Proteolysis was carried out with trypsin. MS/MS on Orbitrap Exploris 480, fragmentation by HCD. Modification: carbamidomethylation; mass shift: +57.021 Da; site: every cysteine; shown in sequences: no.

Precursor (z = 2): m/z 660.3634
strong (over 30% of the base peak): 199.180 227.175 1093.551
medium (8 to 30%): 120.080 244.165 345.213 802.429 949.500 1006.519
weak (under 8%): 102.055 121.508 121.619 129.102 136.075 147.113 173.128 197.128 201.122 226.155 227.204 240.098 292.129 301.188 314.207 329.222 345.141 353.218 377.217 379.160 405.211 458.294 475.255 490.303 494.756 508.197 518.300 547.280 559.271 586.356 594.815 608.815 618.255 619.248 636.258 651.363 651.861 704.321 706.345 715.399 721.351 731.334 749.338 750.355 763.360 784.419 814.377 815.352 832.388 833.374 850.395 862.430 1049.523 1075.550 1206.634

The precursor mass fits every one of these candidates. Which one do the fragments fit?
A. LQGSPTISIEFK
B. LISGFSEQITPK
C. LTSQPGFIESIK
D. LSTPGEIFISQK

Answer: B
Matched b and y ion counts: 3 for A, 17 for B, 2 for C and 3 for D.

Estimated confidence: firm
Peak identities:
imm E 102.055
imm F 120.080
y1-H2O 129.102
y1 147.113
int(IS-CO) 173.128
a2 199.180
int(IS) 201.122
y2-H2O 226.155
b2 227.175
y2 244.165
int(SGF) 292.129
b3 314.207
int(SEQ) 345.141
y3 345.213
b4-H2O 353.218
int(SGFS) 379.160
int(ISGF) 405.211
y4 458.294
y8^2+ 475.255
a5 490.303
y9-H2O^2+ 494.756
b5 518.300
y10^2+ 547.280
y5 586.356
y11-H2O^2+ 594.815
prec-H2O^2+ 651.363
prec-H2O^2+ M+1 651.861
y6 715.399
y7-H2O 784.419
y7 802.429
b8 862.430
y8 949.500
y9 1006.519
y10-H2O 1075.550
y10 1093.551
y11 1206.634